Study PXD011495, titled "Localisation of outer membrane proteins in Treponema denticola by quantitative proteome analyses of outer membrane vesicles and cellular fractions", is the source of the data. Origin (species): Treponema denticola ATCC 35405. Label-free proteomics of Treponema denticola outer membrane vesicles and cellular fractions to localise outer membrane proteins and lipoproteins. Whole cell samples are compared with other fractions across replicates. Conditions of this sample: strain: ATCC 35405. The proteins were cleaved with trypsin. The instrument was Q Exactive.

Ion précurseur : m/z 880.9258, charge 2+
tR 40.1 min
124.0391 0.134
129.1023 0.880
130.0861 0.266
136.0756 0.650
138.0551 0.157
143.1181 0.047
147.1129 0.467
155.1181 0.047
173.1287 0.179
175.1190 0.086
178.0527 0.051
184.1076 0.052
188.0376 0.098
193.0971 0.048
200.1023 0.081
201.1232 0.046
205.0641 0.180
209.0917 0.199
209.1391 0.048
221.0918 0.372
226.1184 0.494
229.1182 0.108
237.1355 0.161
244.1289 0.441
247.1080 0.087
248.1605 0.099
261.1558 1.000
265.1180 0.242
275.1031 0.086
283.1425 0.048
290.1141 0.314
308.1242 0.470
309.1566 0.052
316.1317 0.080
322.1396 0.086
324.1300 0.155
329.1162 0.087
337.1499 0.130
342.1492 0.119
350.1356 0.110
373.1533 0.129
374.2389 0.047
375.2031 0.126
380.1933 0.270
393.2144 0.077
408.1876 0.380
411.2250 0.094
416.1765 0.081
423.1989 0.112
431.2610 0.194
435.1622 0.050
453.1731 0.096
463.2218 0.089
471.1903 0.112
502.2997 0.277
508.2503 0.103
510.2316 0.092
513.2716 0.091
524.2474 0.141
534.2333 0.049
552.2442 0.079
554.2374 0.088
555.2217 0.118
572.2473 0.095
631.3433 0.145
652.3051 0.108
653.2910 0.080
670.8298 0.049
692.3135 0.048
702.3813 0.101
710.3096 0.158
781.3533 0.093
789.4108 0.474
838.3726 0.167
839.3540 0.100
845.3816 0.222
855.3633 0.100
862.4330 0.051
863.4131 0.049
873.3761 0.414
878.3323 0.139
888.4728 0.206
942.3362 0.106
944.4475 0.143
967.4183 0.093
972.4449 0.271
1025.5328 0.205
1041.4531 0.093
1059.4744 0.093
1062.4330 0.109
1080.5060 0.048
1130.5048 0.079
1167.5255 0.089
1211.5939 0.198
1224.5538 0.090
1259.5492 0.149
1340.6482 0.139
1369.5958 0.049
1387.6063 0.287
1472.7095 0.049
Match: YGSIEGEHVSAEAGINK, probability 99%
Molecular formula: C75H117N21O28
Error: -0.4 ppm
Protein match: dITP/XTP pyrophosphatase (TDE_2271, Q73KE7)
Residues: 86-102
Residues the ladder does not order: Y1-G2, G6-E7
Interpreted peaks: 147.11 -> y1, 261.16 -> y2, 374.24 -> y3, 431.26 -> y4, 502.30 -> y5, 631.34 -> y6, 702.38 -> y7, 789.41 -> y8, 888.47 -> y9, 1025.53 -> y10, 513.27 -> y10++, 1211.59 -> y12, 1340.65 -> y13, 670.83 -> y13++, 221.09 -> b2, 308.12 -> b3, 873.38 -> b8, 972.44 -> b9, 1059.47 -> b10, 1130.50 -> b11, 1259.55 -> b12, 1387.61 -> b14, 129.10 -> y1-H2O, 130.09 -> y1-NH3, 244.13 -> y2-NH3, 290.11 -> b3-H2O, 855.36 -> b8-H2O, 1041.45 -> b10-H2O, 1369.60 -> b14-H2O, 193.10 -> a2, 845.38 -> a8, 944.45 -> a9, 173.13 -> internal-SI-CO, 201.12 -> internal-SI, 209.14 -> internal-HV-CO, 237.14 -> internal-HV, 324.13 -> internal-GEH, 423.20 -> internal-GEHV, 453.17 -> internal-EGEH, 136.08 -> immonium Y